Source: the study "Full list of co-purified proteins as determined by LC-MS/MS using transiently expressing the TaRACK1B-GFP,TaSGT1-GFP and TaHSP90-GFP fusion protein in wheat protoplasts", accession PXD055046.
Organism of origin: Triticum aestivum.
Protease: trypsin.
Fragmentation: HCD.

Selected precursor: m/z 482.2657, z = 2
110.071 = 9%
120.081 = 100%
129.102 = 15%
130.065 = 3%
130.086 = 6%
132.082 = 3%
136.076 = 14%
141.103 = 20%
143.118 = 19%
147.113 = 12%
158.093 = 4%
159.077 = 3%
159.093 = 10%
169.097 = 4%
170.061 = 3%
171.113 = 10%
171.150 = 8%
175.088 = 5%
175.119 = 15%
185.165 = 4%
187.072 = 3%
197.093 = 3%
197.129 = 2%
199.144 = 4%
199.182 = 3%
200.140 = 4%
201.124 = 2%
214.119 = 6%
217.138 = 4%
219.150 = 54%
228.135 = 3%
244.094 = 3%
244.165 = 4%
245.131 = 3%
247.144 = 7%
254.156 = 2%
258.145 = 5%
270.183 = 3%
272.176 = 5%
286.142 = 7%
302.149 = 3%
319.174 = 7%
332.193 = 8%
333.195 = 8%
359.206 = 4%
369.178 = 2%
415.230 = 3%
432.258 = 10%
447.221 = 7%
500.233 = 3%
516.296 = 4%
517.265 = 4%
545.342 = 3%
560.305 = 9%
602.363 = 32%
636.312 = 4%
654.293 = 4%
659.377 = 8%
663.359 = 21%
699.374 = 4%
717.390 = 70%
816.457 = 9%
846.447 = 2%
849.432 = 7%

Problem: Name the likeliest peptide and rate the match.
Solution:
1) FVDGLLGSR: confident

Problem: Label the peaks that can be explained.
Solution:
120.08 → imm. F
717.39 → y7
219.15 → a2
602.36 → y6
175.12 → y1
432.26 → y4
816.46 → y8
319.17 → y3
247.14 → b2
286.14 → internal-DGL
258.15 → internal-LGS
699.37 → y7-H2O
158.09 → y1-NH3
302.15 → y3-NH3
415.23 → y4-NH3
545.34 → y5
Another precursor seems to contribute: AVLGEGASVVLDGQK [z=3] - y1 147.11, b2 171.11, y3 332.19, y4 447.22, y5 560.31, y6 659.38